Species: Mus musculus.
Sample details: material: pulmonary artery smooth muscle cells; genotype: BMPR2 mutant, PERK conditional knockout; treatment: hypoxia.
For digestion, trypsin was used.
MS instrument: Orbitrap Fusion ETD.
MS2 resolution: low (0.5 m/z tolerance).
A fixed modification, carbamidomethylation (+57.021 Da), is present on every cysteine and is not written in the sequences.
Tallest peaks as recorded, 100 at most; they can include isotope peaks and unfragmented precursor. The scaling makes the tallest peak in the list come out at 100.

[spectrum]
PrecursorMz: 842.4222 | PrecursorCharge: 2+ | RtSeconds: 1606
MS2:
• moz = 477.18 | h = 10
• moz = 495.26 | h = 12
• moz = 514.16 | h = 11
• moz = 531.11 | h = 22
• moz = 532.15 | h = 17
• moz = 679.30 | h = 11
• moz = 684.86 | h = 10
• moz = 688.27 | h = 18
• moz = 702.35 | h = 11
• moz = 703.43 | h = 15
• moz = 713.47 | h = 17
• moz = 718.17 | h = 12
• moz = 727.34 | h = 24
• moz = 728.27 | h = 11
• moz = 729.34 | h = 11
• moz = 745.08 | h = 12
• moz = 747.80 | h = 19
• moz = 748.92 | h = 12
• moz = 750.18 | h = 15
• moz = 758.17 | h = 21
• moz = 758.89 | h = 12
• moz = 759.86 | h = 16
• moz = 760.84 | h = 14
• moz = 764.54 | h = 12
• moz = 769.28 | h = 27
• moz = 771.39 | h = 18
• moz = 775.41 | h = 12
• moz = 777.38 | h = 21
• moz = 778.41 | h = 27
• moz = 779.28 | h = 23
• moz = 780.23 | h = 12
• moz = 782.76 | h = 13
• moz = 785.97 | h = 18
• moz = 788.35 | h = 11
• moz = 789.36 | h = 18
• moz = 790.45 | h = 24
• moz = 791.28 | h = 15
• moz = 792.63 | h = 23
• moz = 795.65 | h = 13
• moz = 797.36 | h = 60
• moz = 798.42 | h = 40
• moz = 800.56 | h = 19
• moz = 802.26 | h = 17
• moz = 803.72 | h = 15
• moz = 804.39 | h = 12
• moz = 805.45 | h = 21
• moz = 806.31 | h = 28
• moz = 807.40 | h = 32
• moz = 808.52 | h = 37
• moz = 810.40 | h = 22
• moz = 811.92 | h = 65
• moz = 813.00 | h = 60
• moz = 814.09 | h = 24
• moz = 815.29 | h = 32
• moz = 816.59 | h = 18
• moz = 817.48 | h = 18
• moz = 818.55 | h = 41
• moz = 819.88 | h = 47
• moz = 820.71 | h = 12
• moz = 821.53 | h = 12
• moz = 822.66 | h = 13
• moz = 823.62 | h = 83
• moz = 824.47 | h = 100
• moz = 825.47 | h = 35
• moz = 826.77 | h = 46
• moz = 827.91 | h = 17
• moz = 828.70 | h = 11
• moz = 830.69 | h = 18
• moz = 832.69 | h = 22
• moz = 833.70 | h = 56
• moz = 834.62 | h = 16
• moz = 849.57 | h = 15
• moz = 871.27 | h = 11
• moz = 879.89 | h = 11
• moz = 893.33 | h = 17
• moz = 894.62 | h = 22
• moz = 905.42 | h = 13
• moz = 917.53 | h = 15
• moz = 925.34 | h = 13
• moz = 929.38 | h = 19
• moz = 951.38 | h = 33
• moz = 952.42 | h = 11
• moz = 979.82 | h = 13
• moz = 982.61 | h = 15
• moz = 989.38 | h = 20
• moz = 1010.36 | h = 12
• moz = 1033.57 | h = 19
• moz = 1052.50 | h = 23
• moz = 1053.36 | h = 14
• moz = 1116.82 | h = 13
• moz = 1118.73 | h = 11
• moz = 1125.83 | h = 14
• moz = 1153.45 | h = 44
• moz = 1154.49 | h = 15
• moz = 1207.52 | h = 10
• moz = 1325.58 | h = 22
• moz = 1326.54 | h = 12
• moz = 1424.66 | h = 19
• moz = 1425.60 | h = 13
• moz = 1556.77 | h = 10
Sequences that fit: {"KMVGDTTGAQAFASTAK": 0.99}
PTMs: none
Precursor error: +0.0 ppm
Share of listed intensity explained: 22%
Bonds covered: 9 of 16
Source protein: Interferon-induced transmembrane protein 1 (Ifitm1, Q9D103)
Residues: 66-82
Residues whose order the peaks leave open: K1-M2, G4-D5, A11-F12, A13-K17
Assigned peaks:
823.62 → y8+
833.70 → precursor-H2O++
1153.45 → y12+
951.38 → y10+
790.45 → b8+
1052.50 → y11+
894.62 → y9+
531.11 → b5+
1325.58 → y14+
989.38 → b10+
1424.66 → y15+
1154.49 → y12+ isotope
791.28 → b8+ isotope
1053.36 → y11+ isotope
1425.60 → y15+ isotope
1326.54 → y14+ isotope
952.42 → y10+ isotope
514.16 → b5-NH3+
477.18 → y5+
1207.52 → b12+